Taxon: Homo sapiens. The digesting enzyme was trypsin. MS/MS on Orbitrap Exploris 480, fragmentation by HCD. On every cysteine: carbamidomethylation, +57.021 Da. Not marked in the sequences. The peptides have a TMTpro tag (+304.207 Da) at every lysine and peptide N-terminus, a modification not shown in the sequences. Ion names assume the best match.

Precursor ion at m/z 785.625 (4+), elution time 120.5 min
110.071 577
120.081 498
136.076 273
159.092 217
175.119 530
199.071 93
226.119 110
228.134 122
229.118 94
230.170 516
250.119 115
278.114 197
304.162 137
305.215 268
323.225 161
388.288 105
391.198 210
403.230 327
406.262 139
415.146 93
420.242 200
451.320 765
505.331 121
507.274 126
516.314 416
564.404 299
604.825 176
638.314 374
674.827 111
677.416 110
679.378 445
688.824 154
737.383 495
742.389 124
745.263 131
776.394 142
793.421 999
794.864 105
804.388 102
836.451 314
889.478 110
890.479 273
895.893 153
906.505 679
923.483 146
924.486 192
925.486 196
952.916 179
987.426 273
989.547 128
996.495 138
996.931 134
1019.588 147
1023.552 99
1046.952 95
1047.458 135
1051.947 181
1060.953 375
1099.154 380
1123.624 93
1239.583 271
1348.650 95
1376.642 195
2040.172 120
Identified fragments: [(175.119, "y1 +R"), (304.162, "y2 +E"), (403.230, "y3 +V"), (516.314, "y4 +I"), (679.378, "y5 +Y"), (793.421, "y6 +N"), (906.505, "y7 +I"), (1019.588, "y8 +I"), (776.394, "y14++"), (420.242, "b1 +D"), (507.274, "b2 +S"), (638.314, "b3 +M"), (737.383, "b4 +V"), (836.451, "b5 +V"), (1239.583, "b8 +CWG"), (1376.642, "b9 +H"), (688.824, "b9++"), (794.864, "b11++ +PD"), (895.893, "b13++ +SD"), (952.916, "b15++ +GG"), (1060.953, "b17++ +SE"), (889.478, "y7-NH3"), (987.426, "b16-H2O++"), (1051.947, "b17-H2O++"), (1348.650, "a9"), (228.134, "int. IN"), (229.118, "int. VE"), (250.119, "int. NY-CO"), (278.114, "int. NY"), (391.198, "int. INY"), (415.146, "int. PDSD"), (110.071, "Imm-H"), (136.076, "Imm-Y"), (159.092, "Imm-W"), (305.215, "whole tag")]
Match: DSMVVCWGHPDSDGGSEIINYIVER
Match probability: 99%
Other possibilities: -
PTMs: only the fixed ones; Theoretical neutral mass: 3138.4711 Da; Explained intensity: 63%; Backbone bonds with an ion: 18 of 24; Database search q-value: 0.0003; Protein match: Titin (TTN, Q8WZ42); Position in protein: 22596-22620; Taxon: Homo sapiens